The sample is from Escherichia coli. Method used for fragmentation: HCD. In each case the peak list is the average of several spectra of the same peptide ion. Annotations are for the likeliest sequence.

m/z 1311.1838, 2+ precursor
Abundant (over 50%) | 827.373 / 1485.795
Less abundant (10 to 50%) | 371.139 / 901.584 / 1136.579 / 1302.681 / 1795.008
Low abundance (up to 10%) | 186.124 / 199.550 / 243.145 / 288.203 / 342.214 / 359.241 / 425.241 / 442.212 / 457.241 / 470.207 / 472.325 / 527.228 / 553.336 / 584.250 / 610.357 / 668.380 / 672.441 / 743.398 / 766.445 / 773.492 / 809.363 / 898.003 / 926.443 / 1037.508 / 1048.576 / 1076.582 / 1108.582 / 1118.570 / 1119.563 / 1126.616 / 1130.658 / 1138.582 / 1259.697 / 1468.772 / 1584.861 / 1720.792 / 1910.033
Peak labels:
y2 +LR	288.20
y3 +A	359.24
y4 +I	472.33
y6 +TV	672.44
y7 +T	773.49
y8 +K	901.58
y10 +ND	1130.66
y11 +E	1259.70
y13 +PE	1485.80
y13++	743.40
y14 +V	1584.86
y16 +PL	1795.01
y16++	898.00
y17 +D	1910.03
y20++ +GGK	1076.58
b3 +Q[Gln->pyro-Glu]MQ	371.14
b4 +V	470.21
b5 +G	527.23
b6 +G	584.25
b8 +KD	827.37
b10 +PL	1037.51
b11 +V	1136.58
b16	1720.79
y3-NH3	342.21
y13-NH3	1468.77
b8-H2O	809.36
b11-H2O	1118.57
a4	442.21
a11	1108.58
p-NH3++	1302.68
int GK	186.12
int GGK	243.15
int DPLV	425.24
b11-H2O isotope	1119.56
Ranking:
  Q[Gln->pyro-Glu]MQVGGKDPLVPEENDKTTVIALR	near certain, 99%
Share of listed intensity explained: 91%
Bond coverage: 16 of 23
Taxon: Escherichia coli
Order not fixed by the main ion series: Q1-Q3, P9-L10, P12-E13, N15-D16, T19-V20, L23-R24